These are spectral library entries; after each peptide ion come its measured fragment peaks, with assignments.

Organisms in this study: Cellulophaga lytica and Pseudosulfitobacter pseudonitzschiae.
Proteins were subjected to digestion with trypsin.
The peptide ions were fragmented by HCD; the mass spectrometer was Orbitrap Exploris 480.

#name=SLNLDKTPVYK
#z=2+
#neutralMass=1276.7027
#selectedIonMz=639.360
m/z:101.07 rel:7
m/z:129.10 rel:34 ion:y1-H2O
m/z:130.09 rel:18 ion:y1-NH3
m/z:136.08 rel:35 ion:Y immonium
m/z:147.11 rel:45 ion:y1
m/z:157.11 rel:7
m/z:157.13 rel:5
m/z:159.11 rel:8
m/z:173.13 rel:100 ion:a2
m/z:175.12 rel:15
m/z:200.14 rel:14 ion:int. LN-CO
m/z:201.12 rel:36 ion:b2
m/z:228.13 rel:15 ion:int. LN
m/z:244.13 rel:4 ion:int. DK
m/z:248.16 rel:5
m/z:286.15 rel:6
m/z:292.17 rel:8 ion:y2-H2O
m/z:310.18 rel:52 ion:y2
m/z:315.17 rel:38 ion:b3
m/z:343.16 rel:8 ion:int. NLD
m/z:426.24 rel:5 ion:b8-H2O++
m/z:428.25 rel:6 ion:b4
m/z:482.28 rel:7 ion:y8++
m/z:487.27 rel:5
m/z:506.30 rel:51 ion:y4
m/z:530.79 rel:10 ion:y9-NH3++
m/z:537.79 rel:5
m/z:539.30 rel:43 ion:y9++
m/z:543.28 rel:8 ion:b5
m/z:546.30 rel:6
m/z:572.31 rel:8
m/z:589.33 rel:5 ion:y5-H2O
m/z:595.32 rel:6
m/z:595.84 rel:12 ion:y10++
m/z:601.33 rel:5
m/z:607.34 rel:24 ion:y5
m/z:612.35 rel:24
m/z:630.35 rel:9 ion:parent-H2O++
m/z:630.84 rel:47 ion:parent-NH3++
m/z:634.31 rel:5
m/z:666.36 rel:26
m/z:704.36 rel:4
m/z:735.44 rel:20 ion:y6
m/z:762.40 rel:5
m/z:763.40 rel:7
m/z:768.43 rel:5
m/z:772.42 rel:24 ion:b7
m/z:832.46 rel:5 ion:y7-H2O
m/z:850.47 rel:51 ion:y7
m/z:862.45 rel:12
m/z:902.46 rel:5
m/z:931.48 rel:7
m/z:951.53 rel:5
m/z:963.55 rel:33 ion:y8
m/z:968.54 rel:25 ion:b9
m/z:975.52 rel:7
m/z:993.54 rel:5
m/z:1060.57 rel:11 ion:y9-NH3
m/z:1077.60 rel:37 ion:y9
m/z:1103.60 rel:8
m/z:1104.58 rel:9
m/z:1121.59 rel:8
m/z:1122.61 rel:6
m/z:1131.60 rel:5 ion:b10
$$$$
Estimated confidence: 99%

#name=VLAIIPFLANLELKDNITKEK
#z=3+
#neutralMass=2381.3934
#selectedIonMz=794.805
m/z:104.12 rel:4
m/z:104.16 rel:2
m/z:104.17 rel:3
m/z:129.10 rel:5 ion:y1-H2O
m/z:136.08 rel:3
m/z:157.13 rel:7 ion:int. LA-CO
m/z:185.13 rel:9 ion:int. LA
m/z:185.17 rel:28 ion:a2
m/z:199.18 rel:2
m/z:213.16 rel:32 ion:b2
m/z:217.13 rel:3 ion:int. PF-CO
m/z:231.10 rel:2
m/z:243.14 rel:2
m/z:245.13 rel:7 ion:int. PF
m/z:284.20 rel:38 ion:b3
m/z:298.21 rel:10 ion:int. LAI
m/z:326.25 rel:3
m/z:352.26 rel:3
m/z:358.21 rel:8 ion:int. IPF
m/z:369.29 rel:13 ion:a4
m/z:383.31 rel:2
m/z:397.28 rel:25 ion:b4
m/z:404.25 rel:3 ion:y3
m/z:411.30 rel:5 ion:int. LAII
m/z:429.25 rel:4 ion:int. PFLA
m/z:482.37 rel:3 ion:a5
m/z:505.30 rel:5 ion:y4
m/z:510.36 rel:5 ion:b5
m/z:526.27 rel:3
m/z:625.02 rel:5
m/z:639.35 rel:3
m/z:656.38 rel:3 ion:int. PFLANL
m/z:732.42 rel:4 ion:y6
m/z:758.42 rel:4 ion:y13++
m/z:772.89 rel:2
m/z:799.45 rel:2
m/z:799.95 rel:2
m/z:814.96 rel:6 ion:y14++
m/z:847.45 rel:4 ion:y7
m/z:855.98 rel:3
m/z:863.97 rel:4
m/z:888.50 rel:5 ion:y15++
m/z:889.49 rel:2
m/z:921.01 rel:2
m/z:928.02 rel:4 ion:y16-H2O++
m/z:928.52 rel:12 ion:y16-NH3++
m/z:936.85 rel:2
m/z:937.03 rel:100 ion:y16++
m/z:938.27 rel:2
m/z:975.55 rel:4 ion:y8
m/z:985.07 rel:3 ion:y17-NH3++
m/z:993.57 rel:27 ion:y17++
m/z:1050.11 rel:7 ion:y18++
m/z:1050.61 rel:11 ion:y18++ iso1
m/z:1085.64 rel:19 ion:y19++
m/z:1088.64 rel:4 ion:y9
m/z:1089.62 rel:2
m/z:1142.16 rel:2 ion:y20++
m/z:1217.68 rel:6 ion:y10
m/z:1330.75 rel:3 ion:y11
m/z:1368.73 rel:2
m/z:1444.79 rel:5 ion:y12
m/z:1515.84 rel:5 ion:y13
m/z:1873.01 rel:3
$$$$
Estimated confidence: 99%

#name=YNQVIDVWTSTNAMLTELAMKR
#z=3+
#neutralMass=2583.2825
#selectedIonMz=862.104
m/z:101.07 rel:43 ion:Q immonium
m/z:136.08 rel:68 ion:Y immonium
m/z:159.09 rel:27 ion:W immonium
m/z:175.12 rel:15 ion:y1
m/z:200.14 rel:15 ion:int. QV-CO
m/z:228.13 rel:10 ion:int. QV
m/z:233.09 rel:15
m/z:243.11 rel:22 ion:int. NQ
m/z:261.09 rel:15 ion:b2-NH3
m/z:278.11 rel:60 ion:b2
m/z:288.13 rel:6 ion:int. WT
m/z:295.14 rel:13
m/z:325.15 rel:7
m/z:328.19 rel:27 ion:int. VID
m/z:342.18 rel:17 ion:int. NQV
m/z:378.18 rel:7 ion:a3
m/z:389.15 rel:17 ion:b3-NH3
m/z:401.18 rel:10 ion:int. DVW
m/z:406.17 rel:100 ion:b3
m/z:434.25 rel:11 ion:y3
m/z:439.22 rel:8
m/z:443.19 rel:16
m/z:455.26 rel:8 ion:int. NQVI
m/z:456.25 rel:8 ion:int. QVID
m/z:460.22 rel:20
m/z:477.25 rel:12
m/z:488.21 rel:18 ion:b4-NH3
m/z:502.23 rel:11 ion:int. DVWT
m/z:505.23 rel:34
m/z:582.32 rel:7 ion:y10++
m/z:618.37 rel:15 ion:y5
m/z:690.37 rel:8
m/z:733.38 rel:24 ion:y13++
m/z:733.89 rel:9
m/z:747.41 rel:23 ion:y6
m/z:764.07 rel:9
m/z:783.90 rel:50 ion:y14++
m/z:848.46 rel:49 ion:y7
m/z:868.43 rel:11 ion:y15-NH3++
m/z:868.94 rel:9
m/z:875.39 rel:7
m/z:876.94 rel:85 ion:y15++
m/z:926.47 rel:26 ion:y16++
m/z:961.55 rel:50 ion:y8
m/z:966.99 rel:7
m/z:975.48 rel:12 ion:y17-NH3++
m/z:983.99 rel:53 ion:y17++
m/z:1032.04 rel:14 ion:y18-NH3++
m/z:1040.54 rel:91 ion:y18++
m/z:1090.06 rel:20 ion:y19++
m/z:1090.56 rel:31 ion:y19++ iso1
m/z:1092.59 rel:49 ion:y9
m/z:1145.57 rel:8 ion:y20-NH3++
m/z:1146.09 rel:8
m/z:1154.10 rel:8 ion:y20++
m/z:1154.61 rel:15 ion:y20++ iso1
m/z:1163.63 rel:31 ion:y10
m/z:1277.67 rel:33 ion:y11
m/z:1378.72 rel:21 ion:y12
m/z:1465.75 rel:41 ion:y13
m/z:1566.79 rel:31 ion:y14
m/z:1567.82 rel:19
m/z:1568.79 rel:7
m/z:1752.88 rel:12 ion:y15
$$$$
Estimated confidence: 99%